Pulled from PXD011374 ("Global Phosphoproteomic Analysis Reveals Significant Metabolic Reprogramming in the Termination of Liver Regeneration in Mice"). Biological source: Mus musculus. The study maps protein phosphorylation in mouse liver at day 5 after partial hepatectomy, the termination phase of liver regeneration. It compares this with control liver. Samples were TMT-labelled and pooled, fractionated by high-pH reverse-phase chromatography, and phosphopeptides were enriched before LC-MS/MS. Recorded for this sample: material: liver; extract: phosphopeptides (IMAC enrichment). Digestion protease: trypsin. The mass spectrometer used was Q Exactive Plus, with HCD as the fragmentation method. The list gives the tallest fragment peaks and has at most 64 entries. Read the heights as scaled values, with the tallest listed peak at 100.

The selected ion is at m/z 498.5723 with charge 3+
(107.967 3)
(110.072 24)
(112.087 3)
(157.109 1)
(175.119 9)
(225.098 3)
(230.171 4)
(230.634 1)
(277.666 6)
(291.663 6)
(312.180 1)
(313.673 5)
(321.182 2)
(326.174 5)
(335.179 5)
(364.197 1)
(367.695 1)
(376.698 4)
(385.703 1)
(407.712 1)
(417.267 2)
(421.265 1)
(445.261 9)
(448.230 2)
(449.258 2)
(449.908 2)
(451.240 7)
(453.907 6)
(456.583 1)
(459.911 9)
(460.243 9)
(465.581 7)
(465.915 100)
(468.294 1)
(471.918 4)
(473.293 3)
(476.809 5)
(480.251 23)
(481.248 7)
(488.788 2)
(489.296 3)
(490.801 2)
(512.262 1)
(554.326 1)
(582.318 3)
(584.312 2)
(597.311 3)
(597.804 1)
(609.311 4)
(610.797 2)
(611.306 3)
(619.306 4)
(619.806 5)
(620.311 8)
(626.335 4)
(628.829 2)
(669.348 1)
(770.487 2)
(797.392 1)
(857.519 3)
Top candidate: (tmt)-SQHSTPS(ph)RER - 90% / (tmt)-SQHST(ph)PSRER - 5%
The site of the modification is ambiguous.
Modified residues: a TMT 6/10/11-plex tag on the N-terminus and phosphorylation on S7 | Monoisotopic mass: 1492.6987 Da | Mass error: -2.4 ppm | Share of listed intensity explained: 58% | Bonds covered: 6 of 9 | Protein match: Mitogen-activated protein kinase kinase kinase 20 (Map3k20, Q9ESL4) | Taxon: Mus musculus | Precursor neutral mass: 1492.695 Da
Peak annotations for the leading candidate: 110.072 Imm-H | 112.087 Imm-R-NH3 | 157.109 y1-H2O | 175.119 y1 | 225.098 int(HS) | 230.171 intact tag | 230.634 y3^2 | 291.663 b3^2 | 313.673 y5-H3PO4^2 | 326.174 b4-H2O^2 | 335.179 b4^2 | 364.197 y6-H3PO4^2 | 376.698 b5-H2O^2 | 385.703 b5^2 | 407.712 y7-H3PO4^2 | 417.267 a2 | 445.261 b2 | 465.915 parent-H3PO4^3 | 554.326 a3 | 582.318 b3 | 611.306 b9-H3PO4^2 | 626.335 y5-H3PO4 | 669.348 b4